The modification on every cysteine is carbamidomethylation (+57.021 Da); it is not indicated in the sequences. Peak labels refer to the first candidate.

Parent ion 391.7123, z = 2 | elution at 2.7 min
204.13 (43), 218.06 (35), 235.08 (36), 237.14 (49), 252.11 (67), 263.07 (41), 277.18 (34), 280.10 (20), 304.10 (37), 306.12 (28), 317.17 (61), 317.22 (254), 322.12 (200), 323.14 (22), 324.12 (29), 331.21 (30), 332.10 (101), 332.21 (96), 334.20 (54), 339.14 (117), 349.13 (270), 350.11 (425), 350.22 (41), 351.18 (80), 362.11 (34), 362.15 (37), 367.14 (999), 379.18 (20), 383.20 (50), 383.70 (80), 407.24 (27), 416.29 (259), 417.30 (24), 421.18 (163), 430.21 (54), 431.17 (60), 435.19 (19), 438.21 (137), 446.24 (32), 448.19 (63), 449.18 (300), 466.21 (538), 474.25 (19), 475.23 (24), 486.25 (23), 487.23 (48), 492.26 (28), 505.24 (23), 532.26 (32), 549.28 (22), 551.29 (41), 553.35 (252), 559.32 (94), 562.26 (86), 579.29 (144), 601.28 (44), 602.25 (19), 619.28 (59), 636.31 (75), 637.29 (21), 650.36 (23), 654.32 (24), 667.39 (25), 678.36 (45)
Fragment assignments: 204.13: y2; 317.22: y3; 416.29: y4; 553.35: y5; 277.18: y5++; 667.39: y6; 334.20: y6++; 367.14: b3; 466.21: b4; 579.29: b5; 636.31: b6; 650.36: y6-NH3; 349.13: b3-H2O; 350.11: b3-NH3; 448.19: b4-H2O; 449.18: b4-NH3; 562.26: b5-NH3; 619.28: b6-NH3; 339.14: a3; 438.21: a4; 551.29: a5; 383.20: parent-NH3++; 237.14: HV internal; 252.11: NH internal; 350.22: HVL internal; 351.18: NHV internal; 407.24: HVLG internal
Best hit: DNHVLGK
Confidence: 0.99
Mods: none
Molecular formula: C33H55N11O11
Error: +2.3 ppm
Backbone bonds with an ion: 6 of 6
Precursor neutral mass: 781.410 Da
Order taken from the database: none

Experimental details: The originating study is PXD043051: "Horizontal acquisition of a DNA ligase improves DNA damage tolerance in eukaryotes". The sample derives from Adineta vaga. The sample: material: whole animal soluble protein extract. Cleaved with trypsin. The mass spectrometer was timsTOF Pro.